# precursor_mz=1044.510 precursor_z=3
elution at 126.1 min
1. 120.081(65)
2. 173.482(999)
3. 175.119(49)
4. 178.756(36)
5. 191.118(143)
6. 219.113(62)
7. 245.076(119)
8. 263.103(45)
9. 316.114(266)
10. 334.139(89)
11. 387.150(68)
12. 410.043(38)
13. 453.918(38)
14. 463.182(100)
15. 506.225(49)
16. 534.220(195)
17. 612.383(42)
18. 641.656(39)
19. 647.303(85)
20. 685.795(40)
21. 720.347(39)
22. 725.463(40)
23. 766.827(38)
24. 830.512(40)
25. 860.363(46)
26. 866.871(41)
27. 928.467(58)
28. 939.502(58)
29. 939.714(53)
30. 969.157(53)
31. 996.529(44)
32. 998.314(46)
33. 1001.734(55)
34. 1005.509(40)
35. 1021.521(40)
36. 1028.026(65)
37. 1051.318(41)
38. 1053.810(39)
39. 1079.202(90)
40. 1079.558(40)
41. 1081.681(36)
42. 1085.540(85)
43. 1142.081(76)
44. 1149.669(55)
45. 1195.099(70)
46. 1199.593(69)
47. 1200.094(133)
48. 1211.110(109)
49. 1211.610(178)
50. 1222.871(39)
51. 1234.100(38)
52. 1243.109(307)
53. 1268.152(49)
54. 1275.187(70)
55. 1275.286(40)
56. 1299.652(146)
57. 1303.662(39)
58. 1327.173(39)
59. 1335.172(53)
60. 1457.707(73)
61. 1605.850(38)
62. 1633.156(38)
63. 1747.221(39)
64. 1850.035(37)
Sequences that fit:
  AFDEAISDLDSLGEDSYKDSALIM[Oxidation]QLLR | 0.90
Formula: C135H215N33O50S
Matched intensity: 45%
Backbone bonds with an ion: 10 of 27
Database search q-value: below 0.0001
Organism: Chlamydomonas reinhardtii
Observed mass: 3130.508 Da
Order not shown by the fragments: A1-F2, S11-L27
Ions assigned:
imm. F: 120.081
y1: 175.119
a2: 191.118
b2: 219.113
internal DEA: 316.114
b3: 334.139
b4: 463.182
a5: 506.225
b5: 534.220
y5-CH4SO: 612.383
b6: 647.303
y6-CH4SO: 725.463
y18^2+: 1028.026
y19^2+: 1085.540
y20^2+: 1142.081
y21^2+: 1199.593
y21^2+ isotope: 1200.094
y22-CH4SO^2+: 1211.110
y22-CH4SO^2+ isotope: 1211.610
y22-H2O^2+: 1234.100
y22^2+: 1243.109
y23^2+: 1299.652
y24^2+: 1335.172

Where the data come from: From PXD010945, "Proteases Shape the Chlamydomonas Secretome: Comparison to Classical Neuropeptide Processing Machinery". Sample from Chlamydomonas reinhardtii. Conditions of this sample: material: soluble secretome of mating gametes; extract: SDS-PAGE gel slice, tryptic digest. Digested with trypsin. Instrument used: Orbitrap Fusion. Fragmentation used: HCD.